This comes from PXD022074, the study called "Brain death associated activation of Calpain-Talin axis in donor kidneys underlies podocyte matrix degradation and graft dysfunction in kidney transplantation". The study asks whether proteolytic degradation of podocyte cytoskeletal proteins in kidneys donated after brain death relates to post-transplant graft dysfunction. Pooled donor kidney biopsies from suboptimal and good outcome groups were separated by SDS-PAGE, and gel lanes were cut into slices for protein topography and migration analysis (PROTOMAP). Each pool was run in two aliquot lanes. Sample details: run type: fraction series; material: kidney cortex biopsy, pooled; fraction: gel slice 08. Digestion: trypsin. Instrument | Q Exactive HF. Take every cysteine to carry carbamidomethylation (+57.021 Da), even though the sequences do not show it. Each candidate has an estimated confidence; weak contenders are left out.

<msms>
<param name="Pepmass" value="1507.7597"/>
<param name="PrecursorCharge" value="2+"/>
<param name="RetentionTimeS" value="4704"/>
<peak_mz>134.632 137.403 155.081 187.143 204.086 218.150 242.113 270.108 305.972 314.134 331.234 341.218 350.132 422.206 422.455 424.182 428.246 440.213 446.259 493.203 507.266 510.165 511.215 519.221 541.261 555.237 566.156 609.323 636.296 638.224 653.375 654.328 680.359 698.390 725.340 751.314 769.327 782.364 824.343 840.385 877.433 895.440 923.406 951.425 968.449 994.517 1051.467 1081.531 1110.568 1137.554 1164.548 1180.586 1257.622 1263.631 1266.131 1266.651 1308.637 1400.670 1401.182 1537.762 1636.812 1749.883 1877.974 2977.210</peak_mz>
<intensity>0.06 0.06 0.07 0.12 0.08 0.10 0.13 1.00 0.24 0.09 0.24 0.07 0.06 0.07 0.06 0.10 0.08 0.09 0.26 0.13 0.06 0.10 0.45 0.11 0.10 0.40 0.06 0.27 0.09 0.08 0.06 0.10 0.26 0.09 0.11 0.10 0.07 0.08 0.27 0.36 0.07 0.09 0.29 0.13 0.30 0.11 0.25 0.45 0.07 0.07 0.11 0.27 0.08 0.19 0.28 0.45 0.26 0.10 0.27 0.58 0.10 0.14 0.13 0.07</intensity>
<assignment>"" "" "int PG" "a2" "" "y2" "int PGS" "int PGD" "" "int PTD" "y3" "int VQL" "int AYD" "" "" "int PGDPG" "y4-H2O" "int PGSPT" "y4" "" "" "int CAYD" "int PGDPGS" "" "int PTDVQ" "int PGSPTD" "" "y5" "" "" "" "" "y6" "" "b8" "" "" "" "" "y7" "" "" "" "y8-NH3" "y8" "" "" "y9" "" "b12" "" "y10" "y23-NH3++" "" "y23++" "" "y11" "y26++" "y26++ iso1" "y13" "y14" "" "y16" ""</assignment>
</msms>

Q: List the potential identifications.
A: {"TLPGDPGSPTDVQLVTQQVIQCAYDIAK": "near certain, 98%"}

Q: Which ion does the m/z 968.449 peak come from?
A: The signal at m/z 968.449 is annotated y8: the last 8 residues (QCAYDIAK), charge 1+.

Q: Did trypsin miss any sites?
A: Zero.

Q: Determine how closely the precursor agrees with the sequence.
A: m/z calculated: 1507.7606. Resulting error: -0.6 ppm.